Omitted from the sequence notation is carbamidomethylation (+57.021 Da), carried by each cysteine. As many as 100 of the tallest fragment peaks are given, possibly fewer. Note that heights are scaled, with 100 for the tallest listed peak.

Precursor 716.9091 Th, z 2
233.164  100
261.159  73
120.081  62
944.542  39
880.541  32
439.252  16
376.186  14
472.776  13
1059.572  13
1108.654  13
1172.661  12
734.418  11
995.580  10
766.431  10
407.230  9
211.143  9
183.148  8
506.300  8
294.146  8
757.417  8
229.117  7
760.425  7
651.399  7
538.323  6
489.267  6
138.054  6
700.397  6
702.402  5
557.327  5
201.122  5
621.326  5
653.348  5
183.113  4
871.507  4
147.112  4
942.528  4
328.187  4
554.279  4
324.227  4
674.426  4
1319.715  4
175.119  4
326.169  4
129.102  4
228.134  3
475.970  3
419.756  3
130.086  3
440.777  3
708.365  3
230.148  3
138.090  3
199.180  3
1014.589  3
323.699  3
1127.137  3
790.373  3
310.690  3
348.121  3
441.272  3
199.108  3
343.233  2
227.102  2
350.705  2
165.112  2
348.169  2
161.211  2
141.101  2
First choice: IFLDPLLDVLM(+15.99)K
Assignment confidence: 99%
Modifications: oxidation on M11
Chemical formula: C68H113N13O18S
Calculated monoisotopic mass: 1431.8047 Da
Mass error: -0.8 ppm
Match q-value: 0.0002
Species: Homo sapiens
Observed mass: 1431.804 Da
Residues the ladder does not order: P5-L6
Fragment annotation: [(147.112, "y1"), (294.146, "y2"), (407.230, "y3"), (506.300, "y4"), (621.326, "y5"), (734.418, "y6"), (944.542, "y8"), (472.776, "y8^2"), (1059.572, "y9"), (1172.661, "y10"), (1319.715, "y11"), (261.159, "b2"), (489.267, "b4"), (129.102, "y1-H2O"), (130.086, "y1-NH3"), (230.148, "y2-CH4SO"), (343.233, "y3-CH4SO"), (557.327, "y5-CH4SO"), (880.541, "y8-CH4SO"), (440.777, "y8-CH4SO^2"), (995.580, "y9-CH4SO"), (1108.654, "y10-CH4SO"), (233.164, "a2"), (183.148, "int. PL-CO"), (201.122, "int. LD-CO"), (211.143, "int. PL"), (229.117, "int. LD"), (324.227, "int. PLL"), (326.169, "int. LDP"), (328.187, "int. LDV"), (376.186, "int. FLD"), (439.252, "int. LDPL"), (441.272, "int. LLDV"), (538.323, "int. PLLDV"), (120.081, "F immonium")]

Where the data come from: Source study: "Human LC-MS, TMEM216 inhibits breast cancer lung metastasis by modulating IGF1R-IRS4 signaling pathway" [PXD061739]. The biological source of the sample is Homo sapiens. Enzyme used for proteolysis: trypsin. Fragment spectra were generated by HCD and measured on Q Exactive.